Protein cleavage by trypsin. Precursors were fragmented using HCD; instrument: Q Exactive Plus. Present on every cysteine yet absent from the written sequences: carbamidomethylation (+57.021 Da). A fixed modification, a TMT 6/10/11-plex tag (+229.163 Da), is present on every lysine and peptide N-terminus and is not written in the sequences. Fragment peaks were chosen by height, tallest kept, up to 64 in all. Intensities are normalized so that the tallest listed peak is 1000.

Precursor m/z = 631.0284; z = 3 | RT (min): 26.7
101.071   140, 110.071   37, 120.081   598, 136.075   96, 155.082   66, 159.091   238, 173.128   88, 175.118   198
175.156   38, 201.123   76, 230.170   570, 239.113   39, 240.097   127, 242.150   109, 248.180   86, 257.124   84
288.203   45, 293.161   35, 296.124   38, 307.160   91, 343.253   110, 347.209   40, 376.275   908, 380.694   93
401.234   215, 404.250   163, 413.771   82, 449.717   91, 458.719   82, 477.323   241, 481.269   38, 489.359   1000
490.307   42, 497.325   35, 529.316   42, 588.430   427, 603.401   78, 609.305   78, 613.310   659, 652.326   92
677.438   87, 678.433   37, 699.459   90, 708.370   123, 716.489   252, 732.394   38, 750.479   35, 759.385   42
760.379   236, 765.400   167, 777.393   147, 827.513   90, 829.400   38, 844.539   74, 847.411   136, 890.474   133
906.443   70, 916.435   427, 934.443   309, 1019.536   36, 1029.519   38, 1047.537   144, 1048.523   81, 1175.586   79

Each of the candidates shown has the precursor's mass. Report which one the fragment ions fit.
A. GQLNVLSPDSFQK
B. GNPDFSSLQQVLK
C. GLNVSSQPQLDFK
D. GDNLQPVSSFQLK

It's B: GNPDFSSLQQVLK.

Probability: 0.99
Peaks accounted for:
| m/z | ion |
|---|---|
| 101.07 | immonium Q |
| 120.08 | immonium F |
| 173.13 | int SL-CO |
| 201.12 | int SL |
| 230.17 | intact tag |
| 242.15 | int LQ |
| 257.12 | int QQ |
| 376.28 | y1 |
| 401.23 | b2 |
| 489.36 | y2 |
| 588.43 | y3 |
| 613.31 | b4 |
| 699.46 | y4-NH3 |
| 716.49 | y4 |
| 760.38 | b5 |
| 827.51 | y5-NH3 |
| 829.40 | b6-H2O |
| 844.54 | y5 |
| 847.41 | b6 |
| 916.44 | b7-H2O |
| 934.44 | b7 |
| 1019.54 | a8 |
| 1029.52 | b8-H2O |
| 1047.54 | b8 |
| 1175.59 | b9 |